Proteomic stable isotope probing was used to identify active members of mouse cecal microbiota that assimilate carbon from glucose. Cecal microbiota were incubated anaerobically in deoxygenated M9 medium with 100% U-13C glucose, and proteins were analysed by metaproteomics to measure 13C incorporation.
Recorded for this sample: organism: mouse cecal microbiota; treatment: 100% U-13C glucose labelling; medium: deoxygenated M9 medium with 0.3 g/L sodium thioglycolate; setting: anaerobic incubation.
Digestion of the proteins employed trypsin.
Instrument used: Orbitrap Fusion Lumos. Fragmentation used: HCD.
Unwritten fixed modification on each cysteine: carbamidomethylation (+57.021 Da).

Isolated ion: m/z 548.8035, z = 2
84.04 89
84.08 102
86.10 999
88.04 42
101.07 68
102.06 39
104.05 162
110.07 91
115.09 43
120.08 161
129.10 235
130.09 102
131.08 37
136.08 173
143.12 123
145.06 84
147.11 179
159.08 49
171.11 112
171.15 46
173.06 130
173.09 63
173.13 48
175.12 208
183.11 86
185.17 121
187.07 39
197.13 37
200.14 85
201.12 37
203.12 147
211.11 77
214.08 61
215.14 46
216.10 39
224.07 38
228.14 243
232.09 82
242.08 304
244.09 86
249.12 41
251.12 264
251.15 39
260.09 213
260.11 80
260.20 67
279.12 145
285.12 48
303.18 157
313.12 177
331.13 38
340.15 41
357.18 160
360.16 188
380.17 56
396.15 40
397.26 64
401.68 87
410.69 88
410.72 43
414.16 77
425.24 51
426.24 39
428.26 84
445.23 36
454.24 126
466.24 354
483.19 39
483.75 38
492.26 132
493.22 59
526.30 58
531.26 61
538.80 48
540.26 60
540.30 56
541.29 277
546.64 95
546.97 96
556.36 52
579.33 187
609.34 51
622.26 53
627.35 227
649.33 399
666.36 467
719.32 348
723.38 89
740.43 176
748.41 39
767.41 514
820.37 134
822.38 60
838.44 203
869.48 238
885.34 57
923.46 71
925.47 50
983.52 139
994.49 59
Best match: INELTEHLK (confidence 99%)
Modified residues: none
Calculated monoisotopic mass: 1095.5924 Da
Precursor error: +0.0 ppm
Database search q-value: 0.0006
Assigned peaks:
86.10: immonium L/I
228.14: b2
869.48: y7
129.10: y1-H2O
627.35: y5
147.11: y1
740.43: y6
357.18: b3
983.52: y8
492.26: y8++
130.09: y1-NH3
84.08: immonium K-NH3
110.07: immonium H
84.04: immonium E-H2O
200.14: a2
211.11: b2-NH3
260.20: y2
397.26: y3
526.30: y4
540.30: precursor-NH3++
609.34: y5-H2O
340.15: b3-NH3
426.24: y7-H2O++
102.06: immonium E
483.75: y8-NH3++